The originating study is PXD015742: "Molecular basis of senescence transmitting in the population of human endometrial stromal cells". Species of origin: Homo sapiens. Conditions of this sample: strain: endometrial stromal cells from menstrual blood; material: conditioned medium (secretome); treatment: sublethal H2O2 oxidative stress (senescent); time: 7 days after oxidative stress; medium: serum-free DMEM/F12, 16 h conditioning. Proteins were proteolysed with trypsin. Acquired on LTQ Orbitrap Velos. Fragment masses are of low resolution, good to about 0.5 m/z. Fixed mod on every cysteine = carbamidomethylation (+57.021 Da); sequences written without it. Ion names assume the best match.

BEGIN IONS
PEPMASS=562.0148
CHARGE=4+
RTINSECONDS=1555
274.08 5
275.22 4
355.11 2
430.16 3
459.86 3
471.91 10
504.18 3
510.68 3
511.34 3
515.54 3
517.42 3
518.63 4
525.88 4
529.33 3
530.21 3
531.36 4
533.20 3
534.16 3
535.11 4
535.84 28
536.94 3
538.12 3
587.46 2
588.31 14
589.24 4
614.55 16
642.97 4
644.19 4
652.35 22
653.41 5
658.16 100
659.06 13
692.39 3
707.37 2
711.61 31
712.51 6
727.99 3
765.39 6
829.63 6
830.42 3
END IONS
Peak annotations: 588.31 = y5, 471.91 = y8++ +PEQ, 614.55 = y15+++, 658.16 = y16+++ +M, 711.61 = y17+++ +C, 274.08 = b2 +LC, 504.18 = b4 +MV, 652.35 = b10++, 765.39 = b12++ +PE, 589.24 = y5 isotope
Sequence: LCMVRPCEQEPEQPTDKK [99%]
PTMs: only the fixed ones; Elemental formula: C92H153N27O32S3; Intensity explained: 61%; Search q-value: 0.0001; From protein: CCN family member 3 (CCN3, P48745); Residues: 243-260; Protein's organism: Homo sapiens; Measured neutral mass: 2244.030 Da